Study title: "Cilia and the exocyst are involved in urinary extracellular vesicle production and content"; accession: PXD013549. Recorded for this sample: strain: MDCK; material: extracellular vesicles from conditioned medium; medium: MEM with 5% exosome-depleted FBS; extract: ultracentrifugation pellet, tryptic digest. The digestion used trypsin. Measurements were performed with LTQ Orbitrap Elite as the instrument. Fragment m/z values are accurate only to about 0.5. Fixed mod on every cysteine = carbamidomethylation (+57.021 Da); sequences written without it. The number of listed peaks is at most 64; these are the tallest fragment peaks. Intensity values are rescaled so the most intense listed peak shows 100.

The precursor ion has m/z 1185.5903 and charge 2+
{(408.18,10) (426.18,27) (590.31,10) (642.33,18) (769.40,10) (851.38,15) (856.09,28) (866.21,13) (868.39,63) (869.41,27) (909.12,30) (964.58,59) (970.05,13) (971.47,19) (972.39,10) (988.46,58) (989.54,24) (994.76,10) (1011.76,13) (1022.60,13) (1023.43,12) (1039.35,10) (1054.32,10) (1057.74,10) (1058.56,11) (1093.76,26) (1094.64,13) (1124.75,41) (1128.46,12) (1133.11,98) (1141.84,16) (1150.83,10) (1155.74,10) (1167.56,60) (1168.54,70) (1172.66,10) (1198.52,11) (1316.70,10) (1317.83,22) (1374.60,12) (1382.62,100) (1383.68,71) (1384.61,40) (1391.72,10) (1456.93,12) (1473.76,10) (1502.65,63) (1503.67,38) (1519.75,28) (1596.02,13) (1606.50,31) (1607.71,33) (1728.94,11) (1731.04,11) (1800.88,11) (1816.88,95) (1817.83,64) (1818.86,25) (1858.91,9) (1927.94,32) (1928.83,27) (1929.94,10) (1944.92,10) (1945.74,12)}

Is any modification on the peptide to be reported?
No, none to report.

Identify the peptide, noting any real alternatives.
PSAAVQPLSHPSGSGEPEAQQPAK
P(correct): 99%

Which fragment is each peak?
1382.62: y14, 1816.88: y18, 1383.68: y14 iso1, 1817.83: y18 iso1, 1502.65: b16, 868.39: y8, 964.58: b20++, 988.46: b10, 1503.67: b16 iso1, 1927.94: b20, 1606.50: y16, 909.12: y18++, 1519.75: y15, 426.18: b5, 1928.83: b20 iso1, 869.41: y8 iso1, 1093.76: y22++, 989.54: b10 iso1, 971.47: b10-NH3, 642.33: y6, 851.38: b9, 1022.60: y20++, 1945.74: y19 iso1, 1198.52: y12, 1316.70: b14, 1944.92: y19, 1054.32: y10, 1172.66: b12, 408.18: b5-H2O, 972.39: b10-NH3 iso1

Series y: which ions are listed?
y6, y8, y10, y12, y14, y15, y16, y18, y19, y20 and y22.

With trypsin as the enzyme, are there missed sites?
None were missed.

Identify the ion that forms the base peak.
The peak at m/z 1382.62 belongs to y14, i.e. the last 14 residues (PSGSGEPEAQQPAK), charge 1+.